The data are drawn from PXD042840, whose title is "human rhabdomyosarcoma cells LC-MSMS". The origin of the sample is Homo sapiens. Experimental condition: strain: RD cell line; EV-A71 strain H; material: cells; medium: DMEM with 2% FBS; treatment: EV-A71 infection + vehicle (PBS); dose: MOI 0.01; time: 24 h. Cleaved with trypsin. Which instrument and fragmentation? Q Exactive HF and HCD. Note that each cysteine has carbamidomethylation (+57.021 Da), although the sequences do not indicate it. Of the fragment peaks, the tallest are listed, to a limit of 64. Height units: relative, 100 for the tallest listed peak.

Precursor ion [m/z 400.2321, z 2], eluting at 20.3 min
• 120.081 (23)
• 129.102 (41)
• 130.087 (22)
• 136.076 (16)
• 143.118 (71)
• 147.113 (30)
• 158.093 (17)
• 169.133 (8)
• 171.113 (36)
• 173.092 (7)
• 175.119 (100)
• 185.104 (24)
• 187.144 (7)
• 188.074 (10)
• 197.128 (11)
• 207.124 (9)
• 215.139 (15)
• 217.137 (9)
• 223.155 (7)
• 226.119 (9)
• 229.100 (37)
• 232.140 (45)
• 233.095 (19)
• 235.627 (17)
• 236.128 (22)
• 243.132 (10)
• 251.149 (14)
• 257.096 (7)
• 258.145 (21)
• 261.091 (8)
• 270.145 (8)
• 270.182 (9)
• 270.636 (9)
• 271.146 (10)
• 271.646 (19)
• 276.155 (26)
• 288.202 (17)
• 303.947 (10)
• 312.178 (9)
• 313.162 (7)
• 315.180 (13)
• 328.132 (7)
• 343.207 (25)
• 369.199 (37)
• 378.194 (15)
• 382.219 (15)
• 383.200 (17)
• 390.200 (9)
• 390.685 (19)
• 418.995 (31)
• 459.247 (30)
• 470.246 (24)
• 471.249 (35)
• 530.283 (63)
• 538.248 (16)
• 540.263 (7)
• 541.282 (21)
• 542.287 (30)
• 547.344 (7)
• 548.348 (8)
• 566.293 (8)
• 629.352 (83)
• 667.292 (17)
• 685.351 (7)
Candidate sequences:
#1 AVVAFHR: very strong, 98%
Modifications: none | Error: -0.5 ppm | Matched intensity: 34% | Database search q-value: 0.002 | Measured neutral mass: 798.450 Da | Order not shown by the fragments: A1-V2
Peaks accounted for:
- imm F, 120.08
- a2, 143.12
- y1-17, 158.09
- b2, 171.11
- y1, 175.12
- b3, 270.18
- y2, 312.18
- y5^2, 315.18
- y3, 459.25
- y4, 530.28
- y5, 629.35